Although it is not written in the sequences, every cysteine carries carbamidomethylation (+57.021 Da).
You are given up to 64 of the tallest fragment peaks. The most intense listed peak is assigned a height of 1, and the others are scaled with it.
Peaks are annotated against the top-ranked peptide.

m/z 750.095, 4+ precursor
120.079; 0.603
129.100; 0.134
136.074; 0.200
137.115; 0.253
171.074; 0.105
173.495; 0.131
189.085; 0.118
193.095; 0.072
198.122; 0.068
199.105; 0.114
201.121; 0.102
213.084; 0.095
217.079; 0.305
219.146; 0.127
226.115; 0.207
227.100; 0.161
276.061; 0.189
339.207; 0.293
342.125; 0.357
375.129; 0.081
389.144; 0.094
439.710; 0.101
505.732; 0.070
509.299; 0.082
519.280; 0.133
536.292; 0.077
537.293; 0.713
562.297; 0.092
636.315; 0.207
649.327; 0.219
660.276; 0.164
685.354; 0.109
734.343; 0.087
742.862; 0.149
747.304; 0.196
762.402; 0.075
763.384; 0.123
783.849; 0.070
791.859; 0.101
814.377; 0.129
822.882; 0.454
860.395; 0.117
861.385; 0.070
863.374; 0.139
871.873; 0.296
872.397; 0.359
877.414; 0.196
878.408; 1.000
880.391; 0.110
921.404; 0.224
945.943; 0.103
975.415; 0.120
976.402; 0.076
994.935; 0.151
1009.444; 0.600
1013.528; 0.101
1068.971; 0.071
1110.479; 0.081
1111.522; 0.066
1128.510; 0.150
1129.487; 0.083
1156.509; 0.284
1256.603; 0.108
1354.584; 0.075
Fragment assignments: y3 339.207, y6 660.276, y7 747.304, y8 860.395, y9 975.415, y10 1111.522, y12 1354.584, y13++ 734.343, y14++ 791.859, y15++ 871.873, y16++ 921.404, y17++ 994.935, b4 537.293, b6 763.384, b7 878.408, b7++ 439.710, b8 1009.444, b9 1156.509, y1-H2O 137.115, y6-H3PO4 562.297, y7-H3PO4 649.327, y8-H3PO4 762.402, y10-H3PO4 1013.528, y13-H3PO4++ 685.354, y14-H3PO4++ 742.862, y15-H3PO4++ 822.882, y17-H3PO4++ 945.943, y19-H3PO4++ 1068.971, b4-H2O 519.280, b7-NH3 861.385, a4 509.299, a9 1128.510, internal-QP-CO 198.122, internal-PE-CO 199.105, internal-IS 201.121, internal-QP 226.115, internal-PE 227.100, internal-CD 276.061, internal-PED 342.125, internal-VCD 375.129, internal-CDI 389.144, imm(F) 120.079, y9 M+1 976.402
Assignment: ER(+10)IQPEDMFVCDINEK(+8)DISGPS(ph)PSK(+8) - fairly confident
Formula: C104[13C]18H196N25[15N]8O47PS2 | From protein: Methylthioribulose-1-phosphate dehydratase (APIP, Q96GX9) | Protein's organism: Homo sapiens | Neutral mass: 2996.351 Da

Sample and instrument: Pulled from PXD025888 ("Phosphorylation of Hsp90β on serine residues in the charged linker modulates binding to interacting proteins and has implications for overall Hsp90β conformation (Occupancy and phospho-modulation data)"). Sample species: Homo sapiens. The instrument used was Orbitrap Fusion.